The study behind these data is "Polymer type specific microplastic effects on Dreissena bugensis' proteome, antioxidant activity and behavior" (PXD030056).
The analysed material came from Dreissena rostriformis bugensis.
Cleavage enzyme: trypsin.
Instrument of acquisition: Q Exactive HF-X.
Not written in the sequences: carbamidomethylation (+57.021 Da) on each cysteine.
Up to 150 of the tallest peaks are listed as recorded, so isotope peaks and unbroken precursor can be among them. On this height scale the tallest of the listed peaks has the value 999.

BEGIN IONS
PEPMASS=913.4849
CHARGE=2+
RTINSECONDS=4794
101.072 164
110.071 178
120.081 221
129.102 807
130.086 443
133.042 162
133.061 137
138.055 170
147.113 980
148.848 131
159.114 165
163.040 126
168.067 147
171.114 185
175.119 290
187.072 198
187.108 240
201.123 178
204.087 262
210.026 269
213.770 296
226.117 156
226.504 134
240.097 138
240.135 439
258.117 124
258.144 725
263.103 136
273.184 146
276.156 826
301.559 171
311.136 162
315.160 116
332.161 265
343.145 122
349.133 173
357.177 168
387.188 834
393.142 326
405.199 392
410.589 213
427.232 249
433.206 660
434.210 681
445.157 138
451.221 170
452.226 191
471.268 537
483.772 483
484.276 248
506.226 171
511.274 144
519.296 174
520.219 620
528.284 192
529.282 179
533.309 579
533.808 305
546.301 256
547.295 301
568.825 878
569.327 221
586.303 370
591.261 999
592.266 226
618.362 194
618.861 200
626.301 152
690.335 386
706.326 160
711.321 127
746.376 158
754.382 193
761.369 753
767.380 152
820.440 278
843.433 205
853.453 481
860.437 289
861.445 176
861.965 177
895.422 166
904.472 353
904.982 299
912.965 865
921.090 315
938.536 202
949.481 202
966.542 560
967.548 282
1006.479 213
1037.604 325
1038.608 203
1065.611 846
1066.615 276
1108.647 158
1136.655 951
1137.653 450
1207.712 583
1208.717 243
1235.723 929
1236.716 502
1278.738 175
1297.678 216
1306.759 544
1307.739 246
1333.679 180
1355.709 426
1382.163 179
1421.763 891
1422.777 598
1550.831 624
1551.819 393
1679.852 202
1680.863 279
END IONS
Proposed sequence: SVAGRPGEVIVAVADEEK (almost certain)
PTMs: none
Mass error: -1.6 ppm
Explained intensity: 65%
Bond coverage: 14 of 17
Protein match: UspA domain-containing protein (DPMN_004536, A0A9D4MSU4)
Protein positions: 106-123
Fragment matches:
mz,ion
129.102,y1-H2O
130.086,y1-NH3
147.113,y1
159.114,a2
171.114,internal VA
187.072,internal GE
187.108,b2
240.135,b3-H2O
258.144,b3
276.156,y2
315.160,b4
357.177,internal AVAD
387.188,y3-H2O
405.199,y3
427.232,b9 2+
445.157,internal ADEE
471.268,b5
483.772,b10 2+
484.276,b10 2+ 13C
520.219,y4
528.284,y10-NH3 2+
533.309,b11 2+
533.808,b11 2+ 13C
568.825,b12 2+
569.327,b12 2+ 13C
591.261,y5
592.266,y5 13C
618.362,b13 2+
618.861,b13 2+ 13C
690.335,y6
754.382,b8
761.369,y7
820.440,y16 2+
853.453,b9
860.437,y8
861.445,y8 13C
904.472,p-H2O 2+
904.982,p-H2O 2+ 13C
966.542,b10
967.548,b10 13C
1065.611,b11
1066.615,b11 13C
1108.647,a12
1136.655,b12
1137.653,b12 13C
1207.712,a13
1208.717,a13 13C
1235.723,b13
1236.716,b13 13C
1306.759,b14
1355.709,y13
1421.763,b15
1422.777,b15 13C
1550.831,b16
1679.852,b17
1680.863,b17 13C